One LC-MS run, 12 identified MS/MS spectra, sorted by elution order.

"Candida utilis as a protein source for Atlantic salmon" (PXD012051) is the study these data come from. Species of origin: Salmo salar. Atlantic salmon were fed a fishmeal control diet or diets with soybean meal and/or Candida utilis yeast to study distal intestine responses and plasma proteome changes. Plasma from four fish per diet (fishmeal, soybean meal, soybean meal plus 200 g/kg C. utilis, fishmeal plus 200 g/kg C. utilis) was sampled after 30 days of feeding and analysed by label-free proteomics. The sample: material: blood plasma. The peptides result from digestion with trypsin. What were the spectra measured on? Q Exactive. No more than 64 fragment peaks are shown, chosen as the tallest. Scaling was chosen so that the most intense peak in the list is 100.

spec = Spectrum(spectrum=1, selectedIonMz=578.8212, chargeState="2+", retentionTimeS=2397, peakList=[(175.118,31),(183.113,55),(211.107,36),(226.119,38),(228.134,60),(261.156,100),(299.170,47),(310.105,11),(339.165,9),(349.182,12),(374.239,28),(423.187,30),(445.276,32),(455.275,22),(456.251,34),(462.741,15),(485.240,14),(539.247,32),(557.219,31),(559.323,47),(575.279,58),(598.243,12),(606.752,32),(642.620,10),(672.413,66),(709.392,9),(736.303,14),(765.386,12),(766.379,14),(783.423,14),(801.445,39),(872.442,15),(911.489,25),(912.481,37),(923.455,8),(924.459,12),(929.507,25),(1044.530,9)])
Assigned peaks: y2 at 261.156, y3 at 374.239, y4 at 445.276, y5 at 559.323, y6 at 672.413, y7 at 801.445, y8 at 929.507, b2 at 228.134, b4 at 485.240, y8-H2O at 911.489, y8-NH3 at 912.481, y8-H2O 2+ at 456.251, b2-NH3 at 211.107, b3-NH3 at 339.165, b7-H2O at 765.386, b7-NH3 at 766.379, int LNA at 299.170
Proposed peptide: LNQELNAINK 99%

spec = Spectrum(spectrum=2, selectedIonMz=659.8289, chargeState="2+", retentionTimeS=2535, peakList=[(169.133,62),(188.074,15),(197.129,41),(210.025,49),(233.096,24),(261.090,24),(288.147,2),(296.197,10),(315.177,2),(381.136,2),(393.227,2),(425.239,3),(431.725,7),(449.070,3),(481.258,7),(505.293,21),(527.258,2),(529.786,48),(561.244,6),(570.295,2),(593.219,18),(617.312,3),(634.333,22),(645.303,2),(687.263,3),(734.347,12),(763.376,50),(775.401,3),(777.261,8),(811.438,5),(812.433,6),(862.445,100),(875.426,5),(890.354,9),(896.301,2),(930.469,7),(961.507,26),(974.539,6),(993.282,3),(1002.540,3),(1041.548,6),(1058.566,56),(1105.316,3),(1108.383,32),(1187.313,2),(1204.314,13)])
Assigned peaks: y4 at 505.293, y5 at 634.333, y6 at 763.376, y7 at 862.445, y7 2+ at 431.725, y8 at 961.507, y8 2+ at 481.258, y9 at 1058.566, y9 2+ at 529.786, b2 at 261.090, y5-NH3 at 617.312, y9-NH3 at 1041.548, a2 at 233.096, int PV-CO at 169.133, int PV at 197.129, int MR at 288.147, int PVV at 296.197, int EPVV at 425.239
Proposed peptide: MEPVVEEMRAK 99%

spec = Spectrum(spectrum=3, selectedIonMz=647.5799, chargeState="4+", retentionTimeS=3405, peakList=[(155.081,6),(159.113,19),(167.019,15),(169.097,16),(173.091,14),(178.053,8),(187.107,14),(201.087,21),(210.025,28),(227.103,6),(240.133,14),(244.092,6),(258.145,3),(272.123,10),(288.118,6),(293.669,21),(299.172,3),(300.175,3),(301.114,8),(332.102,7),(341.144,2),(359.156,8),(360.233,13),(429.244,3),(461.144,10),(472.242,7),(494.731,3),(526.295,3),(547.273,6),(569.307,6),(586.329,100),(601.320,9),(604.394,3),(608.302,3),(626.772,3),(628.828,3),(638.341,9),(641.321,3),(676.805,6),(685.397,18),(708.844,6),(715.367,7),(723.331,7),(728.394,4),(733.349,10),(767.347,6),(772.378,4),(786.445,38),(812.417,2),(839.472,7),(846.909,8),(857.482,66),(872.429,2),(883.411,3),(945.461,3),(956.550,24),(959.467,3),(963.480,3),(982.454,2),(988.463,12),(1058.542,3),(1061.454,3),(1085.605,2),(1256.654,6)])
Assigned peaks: y3 at 360.233, y5 at 586.329, y5 2+ at 293.669, y6 at 685.397, y7 at 786.445, y8 at 857.482, y8 2+ at 429.244, y9 at 956.550, y12 at 1256.654, y12 2+ at 628.828, y13 2+ at 708.844, b2 at 187.107, b3 at 258.145, b10 at 1058.542, y5-NH3 at 569.307, y8-H2O at 839.472, b2-H2O at 169.097, b3-H2O at 240.133, a2 at 159.113, int AT-H2O at 155.081, int AT at 173.091, int AE at 201.087, int PE at 227.103, int NE at 244.092, int AEA at 272.123, int SAE at 288.118, int GNE at 301.114, int C[Carbamidomethyl]GN at 332.102, int SAEA at 359.156, int C[Carbamidomethyl]GNE at 461.144
Proposed peptide: VSAEALKTEELC[Carbamidomethyl]GNEVATVPEKGR 99%

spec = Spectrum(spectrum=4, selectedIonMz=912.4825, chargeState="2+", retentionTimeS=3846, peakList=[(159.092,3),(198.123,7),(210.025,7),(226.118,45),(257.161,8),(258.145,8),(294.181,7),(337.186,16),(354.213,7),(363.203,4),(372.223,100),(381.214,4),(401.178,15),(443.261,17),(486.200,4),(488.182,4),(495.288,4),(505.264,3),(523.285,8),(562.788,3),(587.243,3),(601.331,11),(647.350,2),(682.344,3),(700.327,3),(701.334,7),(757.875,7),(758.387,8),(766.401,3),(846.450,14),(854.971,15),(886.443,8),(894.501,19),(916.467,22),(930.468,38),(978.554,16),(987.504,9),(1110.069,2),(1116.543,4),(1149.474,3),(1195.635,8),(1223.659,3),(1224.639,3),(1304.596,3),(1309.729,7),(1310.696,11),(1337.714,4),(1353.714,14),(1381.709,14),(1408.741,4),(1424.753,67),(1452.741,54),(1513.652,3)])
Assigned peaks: y3 at 372.223, y4 at 443.261, y6 at 601.331, y9 at 894.501, y16 2+ at 854.971, b3 at 401.178, b6 at 758.387, b8 at 930.468, b10 2+ at 562.788, b11 at 1223.659, b13 at 1381.709, b14 at 1452.741, y2-H2O at 257.161, y2-NH3 at 258.145, y3-H2O at 354.213, y13-NH3 at 1309.729, y16-NH3 2+ at 846.450, b9-H2O 2+ at 505.264, b13-H2O 2+ at 682.344, b15-H2O 2+ at 766.401, a13 at 1353.714, a14 at 1424.753, int PQ-CO at 198.123, int PQ at 226.118, int PPV at 294.181, int PPVS at 381.214, int PPVSAA at 523.285
Proposed peptide: DERPFIATPPVSAAPQK 99%

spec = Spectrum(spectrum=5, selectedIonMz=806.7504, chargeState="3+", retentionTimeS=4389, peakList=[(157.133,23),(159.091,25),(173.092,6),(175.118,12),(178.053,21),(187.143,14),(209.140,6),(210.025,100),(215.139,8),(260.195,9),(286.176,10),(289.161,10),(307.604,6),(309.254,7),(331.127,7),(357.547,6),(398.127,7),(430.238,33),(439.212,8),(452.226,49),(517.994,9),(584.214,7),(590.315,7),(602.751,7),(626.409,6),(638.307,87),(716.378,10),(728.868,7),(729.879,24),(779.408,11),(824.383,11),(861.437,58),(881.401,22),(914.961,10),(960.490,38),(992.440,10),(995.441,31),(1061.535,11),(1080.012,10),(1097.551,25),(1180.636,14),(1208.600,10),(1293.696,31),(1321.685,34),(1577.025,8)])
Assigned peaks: y2 at 260.195, y5 at 590.315, y8 at 861.437, y9 at 960.490, y10 at 1097.551, b10 at 1061.535, b11 at 1208.600, b12 at 1321.685, b13 2+ at 729.879, b14 2+ at 779.408, b17 2+ at 914.961, b20 2+ at 1080.012, a2 at 157.133, a12 at 1293.696
Proposed peptide: ALPYRTSTGNFLHVGVDSNELK 90%

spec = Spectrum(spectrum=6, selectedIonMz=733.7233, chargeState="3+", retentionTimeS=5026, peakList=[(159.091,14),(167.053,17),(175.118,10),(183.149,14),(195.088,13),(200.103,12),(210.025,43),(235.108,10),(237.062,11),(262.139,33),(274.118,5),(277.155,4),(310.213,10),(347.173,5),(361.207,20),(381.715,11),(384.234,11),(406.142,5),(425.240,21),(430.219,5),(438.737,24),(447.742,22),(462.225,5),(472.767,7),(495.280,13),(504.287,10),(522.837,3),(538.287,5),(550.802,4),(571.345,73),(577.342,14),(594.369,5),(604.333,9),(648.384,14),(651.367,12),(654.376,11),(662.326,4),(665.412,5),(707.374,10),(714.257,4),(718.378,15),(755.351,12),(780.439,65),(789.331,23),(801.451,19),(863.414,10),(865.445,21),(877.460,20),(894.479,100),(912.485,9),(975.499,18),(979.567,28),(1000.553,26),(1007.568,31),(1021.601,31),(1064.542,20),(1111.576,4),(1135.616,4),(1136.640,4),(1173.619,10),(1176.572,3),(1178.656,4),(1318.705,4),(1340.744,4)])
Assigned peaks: y2 at 262.139, y3 at 361.207, y5 at 571.345, y6 at 718.378, y7 at 865.445, y9 at 1064.542, b3 at 384.234, b5 at 594.369, b6 at 665.412, b7 at 780.439, b8 at 894.479, b8 2+ at 447.742, b9 at 1007.568, b9 2+ at 504.287, b10 at 1135.616, y6-CH4SO at 654.376, y7-CH4SO at 801.451, y8-H2O at 975.499, b5-NH3 at 577.342, b6-NH3 at 648.384, b7-H2O 2+ at 381.715, b8-NH3 at 877.460, b8-H2O 2+ at 438.737, b9-H2O 2+ at 495.280, a9 at 979.567, int QA at 200.103, int PLV at 310.213, int AQF at 347.173, int PLVD at 425.240
Proposed peptide: QVRPIADNLQAQFM[Oxidation]PLVDK 99%

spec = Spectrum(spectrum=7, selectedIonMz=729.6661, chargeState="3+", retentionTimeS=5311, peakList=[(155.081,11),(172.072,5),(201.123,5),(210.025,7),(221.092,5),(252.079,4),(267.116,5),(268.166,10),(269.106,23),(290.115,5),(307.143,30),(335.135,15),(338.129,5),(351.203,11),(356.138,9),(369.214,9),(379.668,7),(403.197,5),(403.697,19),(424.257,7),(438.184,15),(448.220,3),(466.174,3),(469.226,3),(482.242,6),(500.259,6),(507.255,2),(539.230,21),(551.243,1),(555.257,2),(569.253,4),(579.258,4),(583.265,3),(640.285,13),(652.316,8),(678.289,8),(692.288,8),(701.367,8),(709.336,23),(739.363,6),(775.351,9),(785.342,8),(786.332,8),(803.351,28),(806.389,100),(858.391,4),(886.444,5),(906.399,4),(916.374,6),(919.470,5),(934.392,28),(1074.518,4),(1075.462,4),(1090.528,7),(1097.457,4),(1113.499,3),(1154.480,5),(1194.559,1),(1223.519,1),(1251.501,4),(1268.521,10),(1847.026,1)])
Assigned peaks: y2 at 307.143, y3 at 438.184, y4 at 539.230, y5 at 652.316, y6 at 709.336, y7 at 806.389, y7 2+ at 403.697, y8 at 919.470, y10 at 1090.528, b2 at 269.106, b3 at 356.138, b4 at 469.226, b5 at 583.265, b6 at 640.285, b7 at 803.351, b8 at 934.392, b9 at 1097.457, b10 at 1154.480, b11 at 1268.521, y2-NH3 at 290.115, b3-H2O at 338.129, b7-H2O at 785.342, b8-H2O at 916.374, b11-NH3 at 1251.501, a7 at 775.351, a8 at 906.399, int PG at 155.081, int NG at 172.072, int SI at 201.123, int GY at 221.092, int LPG at 268.166, int NGY at 335.135, int PGLT at 369.214, int INGY at 448.220, int NGYM at 466.174
Proposed peptide: MHSINGYMYGNLPGLTMC[Carbamidomethyl]K 99%

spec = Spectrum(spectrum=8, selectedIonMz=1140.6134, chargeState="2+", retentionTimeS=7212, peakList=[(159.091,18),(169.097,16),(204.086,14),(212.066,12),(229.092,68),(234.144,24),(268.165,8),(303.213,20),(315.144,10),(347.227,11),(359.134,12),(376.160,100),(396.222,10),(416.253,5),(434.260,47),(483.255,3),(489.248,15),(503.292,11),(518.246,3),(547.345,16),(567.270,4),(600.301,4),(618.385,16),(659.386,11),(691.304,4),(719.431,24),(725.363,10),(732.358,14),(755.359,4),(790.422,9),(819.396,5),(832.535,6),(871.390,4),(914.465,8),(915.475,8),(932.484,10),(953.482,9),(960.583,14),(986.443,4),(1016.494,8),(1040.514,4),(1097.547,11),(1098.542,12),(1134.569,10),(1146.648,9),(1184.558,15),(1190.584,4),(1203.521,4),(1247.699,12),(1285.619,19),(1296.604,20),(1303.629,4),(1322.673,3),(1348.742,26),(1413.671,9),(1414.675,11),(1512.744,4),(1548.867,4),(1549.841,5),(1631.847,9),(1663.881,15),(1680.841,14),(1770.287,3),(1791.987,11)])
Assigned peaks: y2 at 234.144, y3 at 347.227, y4 at 434.260, y5 at 547.345, y6 at 618.385, y7 at 719.431, y9 at 960.583, y10 at 1146.648, y11 at 1247.699, y12 at 1348.742, y14 at 1548.867, y15 at 1663.881, y16 at 1791.987, b2 at 229.092, b3 at 376.160, b4 at 489.248, b6 at 732.358, b7 at 819.396, b8 at 932.484, b10 at 1134.569, y4-H2O at 416.253, b2-NH3 at 212.066, b3-NH3 at 359.134, b8-H2O at 914.465, b9-NH3 at 1016.494, b11-NH3 at 1303.629, b16-NH3 2+ at 915.475, int WQ at 315.144, W immonium at 159.091
Proposed peptide: NNFLKDSITTWQITAISLSK 99%

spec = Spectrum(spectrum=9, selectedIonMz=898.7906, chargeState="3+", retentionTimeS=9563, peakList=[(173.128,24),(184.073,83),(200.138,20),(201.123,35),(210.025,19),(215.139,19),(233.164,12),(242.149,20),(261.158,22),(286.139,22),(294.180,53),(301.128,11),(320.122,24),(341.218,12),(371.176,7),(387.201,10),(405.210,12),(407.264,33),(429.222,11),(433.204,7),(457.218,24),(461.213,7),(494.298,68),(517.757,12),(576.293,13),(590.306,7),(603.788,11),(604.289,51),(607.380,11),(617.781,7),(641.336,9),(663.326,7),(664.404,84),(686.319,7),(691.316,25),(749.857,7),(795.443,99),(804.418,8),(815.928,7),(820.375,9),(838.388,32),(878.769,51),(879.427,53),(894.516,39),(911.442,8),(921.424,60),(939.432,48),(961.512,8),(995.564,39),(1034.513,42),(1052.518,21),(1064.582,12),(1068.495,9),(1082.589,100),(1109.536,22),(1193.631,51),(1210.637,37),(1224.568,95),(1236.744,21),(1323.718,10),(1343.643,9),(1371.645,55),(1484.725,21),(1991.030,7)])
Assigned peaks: y2 at 294.180, y3 at 407.264, y4 at 494.298, y5 at 607.380, y6 at 664.404, y7 at 795.443, y8 at 894.516, y9 at 995.564, y10 at 1082.589, y11 at 1210.637, y12 at 1323.718, b4 at 457.218, b5 at 604.289, b6 at 691.316, b7 at 838.388, b8 at 939.432, b9 at 1052.518, b10 at 1109.536, b11 at 1224.568, b12 at 1371.645, b12 2+ at 686.319, b13 at 1484.725, y10-H2O at 1064.582, y11-NH3 at 1193.631, b7-H2O at 820.375, b8-H2O at 921.424, b8-H2O 2+ at 461.213, b9-H2O at 1034.513, b9-H2O 2+ at 517.757, b11-H2O 2+ at 603.788, a4 at 429.222, a5 at 576.293, a6 at 663.326, a8 at 911.442, a12 at 1343.643, int TV-CO at 173.128, int TV at 201.123, int TI at 215.139, int FL-CO at 233.164, int LQ at 242.149, int FL at 261.158, int IGD at 286.139, int YH at 301.128, int GDF at 320.122, int IGDF at 433.204
Proposed peptide: GVYHFSFTIGDFLQSTVMGLSLFK 99%

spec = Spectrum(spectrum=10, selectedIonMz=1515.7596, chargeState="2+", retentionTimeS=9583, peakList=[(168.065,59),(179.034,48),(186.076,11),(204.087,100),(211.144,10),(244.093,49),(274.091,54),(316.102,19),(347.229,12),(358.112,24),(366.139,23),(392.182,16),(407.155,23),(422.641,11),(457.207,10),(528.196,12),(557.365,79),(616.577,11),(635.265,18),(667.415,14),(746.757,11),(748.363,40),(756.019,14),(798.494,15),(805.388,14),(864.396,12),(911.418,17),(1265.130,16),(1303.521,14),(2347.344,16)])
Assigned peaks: y3 at 347.229, y5 at 557.365, b2 at 244.093, b3 at 407.155, b5 at 635.265, b7 at 911.418, y6-H2O at 667.415, int YLD at 392.182
Proposed peptide: DQYLDIYVFGVGNEIFDEDIQPLVTK 90%

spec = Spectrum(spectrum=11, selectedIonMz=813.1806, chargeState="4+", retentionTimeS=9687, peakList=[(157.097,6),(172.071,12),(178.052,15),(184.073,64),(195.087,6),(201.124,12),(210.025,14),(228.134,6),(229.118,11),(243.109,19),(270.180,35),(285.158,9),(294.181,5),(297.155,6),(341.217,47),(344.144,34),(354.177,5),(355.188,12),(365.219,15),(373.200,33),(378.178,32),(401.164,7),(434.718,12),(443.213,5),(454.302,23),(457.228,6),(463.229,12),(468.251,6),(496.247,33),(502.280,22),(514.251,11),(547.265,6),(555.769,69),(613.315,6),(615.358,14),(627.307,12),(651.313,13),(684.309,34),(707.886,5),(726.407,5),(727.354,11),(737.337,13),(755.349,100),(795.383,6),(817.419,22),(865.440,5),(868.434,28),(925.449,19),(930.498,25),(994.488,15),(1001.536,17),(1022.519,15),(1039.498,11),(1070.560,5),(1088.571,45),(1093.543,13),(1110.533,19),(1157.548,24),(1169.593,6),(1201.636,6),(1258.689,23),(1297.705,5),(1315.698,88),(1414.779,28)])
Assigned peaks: y2 at 294.181, y3 at 365.219, y4 at 502.280, y5 at 615.358, y7 at 817.419, y8 at 930.498, y9 at 1001.536, y10 at 1088.571, y11 at 1201.636, y12 at 1258.689, y13 at 1315.698, y14 at 1414.779, y14 2+ at 707.886, b2 at 195.087, b5 at 496.247, b7 at 684.309, b8 at 755.349, b8 2+ at 378.178, b9 at 868.434, b9 2+ at 434.718, b10 at 925.449, b10 2+ at 463.229, b11 at 1039.498, b12 at 1110.533, b12 2+ at 555.769, y10-H2O at 1070.560, y13-H2O at 1297.705, b8-H2O at 737.337, b12-NH3 2+ at 547.265, a8 at 727.354, int VG at 157.097, int GN at 172.071, int LS at 201.124, int AVG at 228.134, int ID at 229.118, int GNA at 243.109, int VGL at 270.180, int AVGL at 341.217, int IDD at 344.144, int DDLV at 443.213, int LIDD at 457.228
Proposed peptide: HGSTIMGAIGNAVGLIDDLVGGLSALSDLHAFK 99%

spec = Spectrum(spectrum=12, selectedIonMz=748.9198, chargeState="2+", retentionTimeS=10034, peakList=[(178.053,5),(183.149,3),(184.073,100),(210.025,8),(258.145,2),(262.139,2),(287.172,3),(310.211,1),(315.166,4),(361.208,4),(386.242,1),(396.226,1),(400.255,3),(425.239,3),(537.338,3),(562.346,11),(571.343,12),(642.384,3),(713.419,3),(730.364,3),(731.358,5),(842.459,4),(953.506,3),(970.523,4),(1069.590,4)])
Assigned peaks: y2 at 262.139, y3 at 361.208, y5 at 571.343, y6 at 642.384, y7 at 713.419, y8 at 842.459, y9 at 970.523, y10 at 1069.590, b3 at 258.145, b4 at 315.166, y9-NH3 at 953.506, a4 at 287.172, int PLV at 310.211, int PLVD at 425.239
Proposed peptide: IGSGLVQEAAPLVDK 99%